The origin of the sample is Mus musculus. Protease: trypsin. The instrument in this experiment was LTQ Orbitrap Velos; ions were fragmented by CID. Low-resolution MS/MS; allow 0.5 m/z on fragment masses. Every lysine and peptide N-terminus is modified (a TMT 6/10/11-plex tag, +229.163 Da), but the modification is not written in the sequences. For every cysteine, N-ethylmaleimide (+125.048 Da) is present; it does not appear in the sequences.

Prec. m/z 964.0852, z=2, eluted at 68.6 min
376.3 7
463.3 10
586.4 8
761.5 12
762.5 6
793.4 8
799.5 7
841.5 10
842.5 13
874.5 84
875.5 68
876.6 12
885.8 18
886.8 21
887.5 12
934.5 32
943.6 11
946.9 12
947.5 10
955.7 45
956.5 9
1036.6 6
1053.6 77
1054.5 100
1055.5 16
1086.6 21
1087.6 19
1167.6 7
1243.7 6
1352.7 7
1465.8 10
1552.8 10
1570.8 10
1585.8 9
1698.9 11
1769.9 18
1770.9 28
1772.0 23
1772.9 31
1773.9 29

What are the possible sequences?
LGWVRPDLGQLSK (confidence 99%)

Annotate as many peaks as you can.
376.3: y1+, 463.3: y2+, 761.5: y5+, 874.5: y6+, 1086.6: y8+, 793.4: y12++, 586.4: b3+, 841.5: b5+, 1053.6: b7+, 1036.6: b7-NH3+, 762.5: y5+ M+1

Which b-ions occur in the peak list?
b3, b5 and b7.